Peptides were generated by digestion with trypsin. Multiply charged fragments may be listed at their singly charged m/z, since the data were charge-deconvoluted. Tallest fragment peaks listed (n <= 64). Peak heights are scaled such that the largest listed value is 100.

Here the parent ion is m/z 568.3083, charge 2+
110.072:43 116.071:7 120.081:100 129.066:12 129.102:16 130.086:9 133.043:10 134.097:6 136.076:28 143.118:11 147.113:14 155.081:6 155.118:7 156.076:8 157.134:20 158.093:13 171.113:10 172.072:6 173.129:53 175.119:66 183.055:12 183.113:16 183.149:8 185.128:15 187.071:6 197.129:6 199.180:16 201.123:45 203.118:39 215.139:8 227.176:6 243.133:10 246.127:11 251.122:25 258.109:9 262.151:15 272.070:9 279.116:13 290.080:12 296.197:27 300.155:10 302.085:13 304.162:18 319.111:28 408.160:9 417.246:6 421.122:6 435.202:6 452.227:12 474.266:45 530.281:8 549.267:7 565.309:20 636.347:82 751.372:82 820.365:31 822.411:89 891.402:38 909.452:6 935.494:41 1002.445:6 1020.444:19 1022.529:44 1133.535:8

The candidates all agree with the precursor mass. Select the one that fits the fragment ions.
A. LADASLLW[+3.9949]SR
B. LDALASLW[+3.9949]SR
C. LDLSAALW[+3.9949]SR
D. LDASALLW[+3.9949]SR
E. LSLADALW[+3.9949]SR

Option E, LSLADALW[+3.9949]SR.

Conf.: highly likely, 90%
Marked peaks: [(175.119, "y(1)"), (262.151, "y(2)"), (452.227, "y(3)"), (565.309, "y(4)"), (636.347, "y(5)"), (751.372, "y(6)"), (822.411, "y(7)"), (935.494, "y(8)"), (1022.529, "y(9)"), (201.123, "b(2)"), (158.093, "y(1)-NH3"), (435.202, "y(3)-NH3"), (183.113, "b(2)-H2O"), (296.197, "b(3)-H2O"), (173.129, "a(2)"), (157.134, "LA-CO internal"), (185.128, "LA internal"), (187.071, "AD internal"), (258.109, "ADA internal"), (300.155, "LAD internal")]